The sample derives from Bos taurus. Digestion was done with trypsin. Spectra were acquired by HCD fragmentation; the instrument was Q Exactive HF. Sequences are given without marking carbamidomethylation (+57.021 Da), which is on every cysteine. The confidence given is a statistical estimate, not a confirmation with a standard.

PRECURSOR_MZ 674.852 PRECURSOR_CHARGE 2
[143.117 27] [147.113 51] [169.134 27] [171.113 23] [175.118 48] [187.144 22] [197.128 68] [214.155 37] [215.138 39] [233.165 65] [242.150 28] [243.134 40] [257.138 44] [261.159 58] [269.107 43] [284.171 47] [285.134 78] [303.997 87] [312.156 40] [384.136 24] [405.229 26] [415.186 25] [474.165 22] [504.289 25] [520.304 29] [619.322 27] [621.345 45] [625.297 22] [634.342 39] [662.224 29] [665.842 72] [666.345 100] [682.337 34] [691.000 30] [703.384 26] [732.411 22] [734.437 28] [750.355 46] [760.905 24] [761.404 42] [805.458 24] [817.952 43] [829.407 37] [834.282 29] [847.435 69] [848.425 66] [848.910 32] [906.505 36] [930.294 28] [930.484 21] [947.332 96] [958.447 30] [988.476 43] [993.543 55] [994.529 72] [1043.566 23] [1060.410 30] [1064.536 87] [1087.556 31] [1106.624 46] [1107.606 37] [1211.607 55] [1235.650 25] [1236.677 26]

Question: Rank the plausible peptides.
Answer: QLLM[Oxidation]DLDVVMR
Posterior probability: 99%

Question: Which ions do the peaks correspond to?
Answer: y1 (175.12) | a2 (214.16) | b2 (242.15) | y3 (405.23) | y4 (504.29) | y5 (619.32) | parent-H2O++ (665.84) | parent-NH3++ (666.35) | y6 (732.41) | y7 (847.44)
Probably mixed in: MHDYDGNNLLDGLELSTAITHVHK, 4+, precursor 674.08. Ions: y1 (147.11) | b2 (269.11) | y2 (284.17) | b3 (384.14) | y5 (621.35) | b5 (662.22) | b8 (947.33) | y9 (993.54) | b9 (1060.41)